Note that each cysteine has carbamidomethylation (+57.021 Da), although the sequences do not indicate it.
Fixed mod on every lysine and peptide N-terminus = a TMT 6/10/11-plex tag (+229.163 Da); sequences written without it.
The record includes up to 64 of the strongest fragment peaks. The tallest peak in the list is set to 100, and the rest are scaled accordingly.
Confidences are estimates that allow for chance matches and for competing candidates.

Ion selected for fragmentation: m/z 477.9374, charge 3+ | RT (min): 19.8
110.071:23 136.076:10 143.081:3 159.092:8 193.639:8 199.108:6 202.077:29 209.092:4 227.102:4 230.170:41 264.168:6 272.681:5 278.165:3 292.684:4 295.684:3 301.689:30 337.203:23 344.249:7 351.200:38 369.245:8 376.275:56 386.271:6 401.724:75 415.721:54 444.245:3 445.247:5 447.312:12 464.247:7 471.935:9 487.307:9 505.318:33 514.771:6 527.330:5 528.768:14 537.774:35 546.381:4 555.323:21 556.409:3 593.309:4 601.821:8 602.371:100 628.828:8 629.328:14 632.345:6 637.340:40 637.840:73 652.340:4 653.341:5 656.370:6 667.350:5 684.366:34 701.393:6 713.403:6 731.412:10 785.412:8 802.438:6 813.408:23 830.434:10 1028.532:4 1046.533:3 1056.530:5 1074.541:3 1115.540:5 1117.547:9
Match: RWEEPEK (confidence 98%)
Mods: only the fixed ones
Precursor error: -1.4 ppm
Backbone bonds with an ion: 5 of 6
Observed mass: 1430.790 Da
Order not shown by the fragments: W2-E3
Marked peaks: 159.092 = imm. W, 193.639 = b1(2+), 199.108 = int(EP-28), 209.092 = int(EP-18), 227.102 = int(EP), 230.170 = whole tag, 278.165 = b2-17(2+), 292.684 = y3-18(2+), 301.689 = y3(2+), 351.200 = b3(2+), 376.275 = y1, 386.271 = b1, 415.721 = b4(2+), 464.247 = b5(2+), 471.935 = prec-18(3+), 487.307 = y2-18, 505.318 = y2, 514.771 = y6-18(2+), 528.768 = b6(2+), 555.323 = b2-17, 602.371 = y3, 684.366 = b3-17, 701.393 = b3, 713.403 = y4-18, 731.412 = y4, 802.438 = a4, 813.408 = b4-17, 830.434 = b4, 1028.532 = y6-18, 1046.533 = y6, 1056.530 = b6

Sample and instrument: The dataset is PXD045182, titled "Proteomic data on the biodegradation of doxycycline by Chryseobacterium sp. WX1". Organism: Chryseobacterium sp. P567. Sample conditions: strain: WX1; material: cells; time: 24 h; medium: doxycycline degradation medium. The digestion used trypsin. Spectra from Orbitrap Exploris 480, fragmentation method HCD.